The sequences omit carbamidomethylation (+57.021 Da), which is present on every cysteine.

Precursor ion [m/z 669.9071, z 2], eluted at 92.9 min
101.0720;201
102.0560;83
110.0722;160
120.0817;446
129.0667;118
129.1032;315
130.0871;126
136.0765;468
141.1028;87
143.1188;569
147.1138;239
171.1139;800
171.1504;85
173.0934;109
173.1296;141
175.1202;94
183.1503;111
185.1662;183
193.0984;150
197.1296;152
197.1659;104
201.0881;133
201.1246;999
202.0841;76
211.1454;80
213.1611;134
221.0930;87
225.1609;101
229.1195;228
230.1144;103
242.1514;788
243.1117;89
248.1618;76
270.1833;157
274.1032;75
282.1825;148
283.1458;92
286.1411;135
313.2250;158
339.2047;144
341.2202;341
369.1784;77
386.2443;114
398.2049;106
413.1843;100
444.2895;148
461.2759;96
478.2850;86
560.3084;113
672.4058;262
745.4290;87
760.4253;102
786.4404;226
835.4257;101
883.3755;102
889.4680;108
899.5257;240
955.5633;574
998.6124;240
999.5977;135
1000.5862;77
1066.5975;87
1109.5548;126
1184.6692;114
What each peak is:
m/z 171.1139: b2
m/z 242.1514: b3
m/z 143.1188: a2
m/z 341.2202: b4
m/z 129.1032: y1-H2O
m/z 899.5257: y8
m/z 147.1138: y1
m/z 786.4404: y7
m/z 101.0720: imm(Q)
m/z 313.2250: a4
m/z 270.1833: internal-VAV
m/z 339.2047: internal-PIQ
m/z 130.0871: y1-NH3
m/z 461.2759: y4
Peptide: AVAVVIDPIQSVK
ID confidence: very strong, 99%
Mods: none | Elemental formula: C61H107N15O18 | Error: +5.8 ppm | Backbone bonds with an ion: 7 of 12 | From protein: Proteasome regulatory particle lid subunit (RPN11, A0A1D8PFZ8) | Measured neutral mass: 1337.800 Da
Apparently also in the isolation window: DIGYESIANLDK/2 at m/z 669.34, with b2 229.1195, b3 286.1411, y5 560.3084, y7 760.4253, y8 889.4680, y10 1109.5548

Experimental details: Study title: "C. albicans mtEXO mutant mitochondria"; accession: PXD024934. The sample under study is from Candida albicans. Conditions of this sample: material: isolated mitochondria; extract: FASP trypsin digest. Proteolytic enzyme: trypsin. Setup: LTQ Orbitrap Elite, HCD.